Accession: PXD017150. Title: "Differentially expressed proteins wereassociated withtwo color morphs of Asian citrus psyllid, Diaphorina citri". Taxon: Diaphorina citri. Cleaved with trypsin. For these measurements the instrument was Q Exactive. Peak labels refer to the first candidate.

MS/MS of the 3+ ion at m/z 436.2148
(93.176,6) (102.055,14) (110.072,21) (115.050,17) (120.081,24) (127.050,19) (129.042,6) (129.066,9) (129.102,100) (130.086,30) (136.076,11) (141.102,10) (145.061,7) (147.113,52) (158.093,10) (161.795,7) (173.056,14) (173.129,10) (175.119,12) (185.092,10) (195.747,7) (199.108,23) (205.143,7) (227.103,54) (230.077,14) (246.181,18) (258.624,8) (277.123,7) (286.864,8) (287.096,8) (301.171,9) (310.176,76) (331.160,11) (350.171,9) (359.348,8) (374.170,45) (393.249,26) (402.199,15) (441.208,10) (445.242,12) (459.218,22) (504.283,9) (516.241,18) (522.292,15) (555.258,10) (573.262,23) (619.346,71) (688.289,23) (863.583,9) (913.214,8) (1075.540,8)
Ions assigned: 147.11 y1, 246.18 y2, 393.25 y3, 522.29 y4, 619.35 y5, 310.18 y5^2, 331.16 b3, 402.20 b4, 459.22 b5, 516.24 b6, 258.62 b6^2, 573.26 b7, 688.29 b8, 129.10 y1-H2O, 130.09 y1-NH3, 504.28 y4-H2O, 301.17 y5-H2O^2, 199.11 b2-NH3, 441.21 b5-H2O, 115.05 internal-GG, 129.07 internal-AG, 145.06 internal-GD-CO, 173.06 internal-GD, 227.10 internal-PE, 230.08 internal-GGD, 287.10 internal-GGGD, 374.17 internal-PEF, 102.06 immonium E, 120.08 immonium F
Candidate: KSDAGGGDPEFVK
Confidence: very strong
Close rivals: n/a
Modifications: none | Chemical formula: C56H87N15O21 | Monoisotopic mass: 1305.6201 Da | Matched intensity: 78% | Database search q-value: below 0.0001 | Source protein: Troponin T isoform X4 (LOC103514096, A0A3Q0J8A6) | Protein positions: 24-36 | Species: Diaphorina citri | Precursor neutral mass: 1305.623 Da